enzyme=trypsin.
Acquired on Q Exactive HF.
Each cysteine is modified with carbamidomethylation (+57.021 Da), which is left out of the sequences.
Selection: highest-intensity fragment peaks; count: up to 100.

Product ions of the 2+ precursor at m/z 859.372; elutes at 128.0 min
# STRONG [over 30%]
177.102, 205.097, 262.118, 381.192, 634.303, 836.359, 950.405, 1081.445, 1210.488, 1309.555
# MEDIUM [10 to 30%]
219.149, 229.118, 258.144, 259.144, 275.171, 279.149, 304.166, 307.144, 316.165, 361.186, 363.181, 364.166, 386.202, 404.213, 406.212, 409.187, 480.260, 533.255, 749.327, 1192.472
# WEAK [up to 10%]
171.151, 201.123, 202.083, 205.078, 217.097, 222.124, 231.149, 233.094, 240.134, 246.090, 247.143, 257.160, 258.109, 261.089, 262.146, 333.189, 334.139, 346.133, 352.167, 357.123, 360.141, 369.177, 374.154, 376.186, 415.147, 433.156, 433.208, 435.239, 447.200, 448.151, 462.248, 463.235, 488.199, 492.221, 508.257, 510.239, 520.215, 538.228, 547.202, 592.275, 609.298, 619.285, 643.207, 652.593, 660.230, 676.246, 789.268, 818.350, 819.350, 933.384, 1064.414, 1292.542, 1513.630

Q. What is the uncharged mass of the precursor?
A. The calculation (m/z − 1.00728) × 2 returns 1716.729 Da.

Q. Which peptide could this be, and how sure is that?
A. GFGFVEMSSENEEQK
Chance of being right: 99%

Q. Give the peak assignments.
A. 177.10 is a(2); 201.12 is int(VE-CO); 205.10 is b(2); 219.15 is int(FV-CO); 229.12 is int(VE); 233.09 is int(EM-CO); 247.14 is int(FV); 257.16 is y(2)-H2O; 258.11 is int(EQ); 258.14 is y(2)-NH3; 261.09 is int(EM); 262.12 is b(3); 275.17 is y(2); 304.17 is int(GFV); 352.17 is int(FGF); 376.19 is int(FVE); 381.19 is a(4); 386.20 is y(3)-H2O; 404.21 is y(3); 409.19 is b(4); 433.21 is int(GFVE); 480.26 is a(5); 508.26 is b(5); 533.26 is y(4); 619.29 is b(6)-H2O; 933.38 is y(8)-NH3; 950.41 is y(8); 1064.41 is y(9)-NH3; 1081.45 is y(9); 1192.47 is y(10)-H2O; 1210.49 is y(10); 1309.56 is y(11)

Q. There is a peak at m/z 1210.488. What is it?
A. For m/z 1210.488, the assignment is y(10): the last 10 residues (EMSSENEEQK), charge 1+.

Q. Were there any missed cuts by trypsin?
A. None present.

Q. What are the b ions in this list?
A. b2, b3, b4 and b5.

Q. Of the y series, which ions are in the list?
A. y2, y3, y4, y8, y9, y10 and y11.